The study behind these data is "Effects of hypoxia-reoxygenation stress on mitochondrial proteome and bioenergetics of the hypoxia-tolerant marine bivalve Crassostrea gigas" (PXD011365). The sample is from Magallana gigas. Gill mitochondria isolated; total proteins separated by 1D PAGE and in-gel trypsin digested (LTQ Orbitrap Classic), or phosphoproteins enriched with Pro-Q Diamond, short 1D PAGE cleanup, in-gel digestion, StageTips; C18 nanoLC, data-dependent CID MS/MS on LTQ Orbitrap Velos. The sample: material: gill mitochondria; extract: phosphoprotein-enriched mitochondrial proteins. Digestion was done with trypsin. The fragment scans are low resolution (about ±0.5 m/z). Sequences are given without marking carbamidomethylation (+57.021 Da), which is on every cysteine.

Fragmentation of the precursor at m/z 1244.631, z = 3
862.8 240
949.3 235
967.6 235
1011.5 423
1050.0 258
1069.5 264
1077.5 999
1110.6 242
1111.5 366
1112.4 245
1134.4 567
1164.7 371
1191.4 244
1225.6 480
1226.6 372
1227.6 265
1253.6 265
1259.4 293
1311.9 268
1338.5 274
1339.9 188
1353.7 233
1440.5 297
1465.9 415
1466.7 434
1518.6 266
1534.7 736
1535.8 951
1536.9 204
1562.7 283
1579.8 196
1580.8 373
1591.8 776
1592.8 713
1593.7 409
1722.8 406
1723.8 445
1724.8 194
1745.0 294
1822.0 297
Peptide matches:
* ELPDEDKIELAVINPAYVMGPVINGSMSTSSEVVK, probability 0.90
Elemental formula: C163H267N39O56S2
Theoretical neutral mass: 3730.8685 Da
Intensity explained: 57%
Bonds covered: 13 of 34
Observed mass: 3730.871 Da
Peak identities: 967.6 (y9+) | 1111.5 (y11+) | 1225.6 (y12+) | 1338.5 (y13+) | 1534.7 (y15+) | 1591.8 (y16+) | 1722.8 (y17+) | 1822.0 (y18+) | 1077.5 (y21++) | 1134.4 (y22++) | 1069.5 (b9+) | 1253.6 (b11+) | 1465.9 (b13+) | 1579.8 (b14+) | 1339.9 (b25++) | 1562.7 (b14-NH3+) | 1112.4 (y11+ iso1) | 1226.6 (y12+ iso1) | 1592.8 (y16+ iso1) | 1723.8 (y17+ iso1)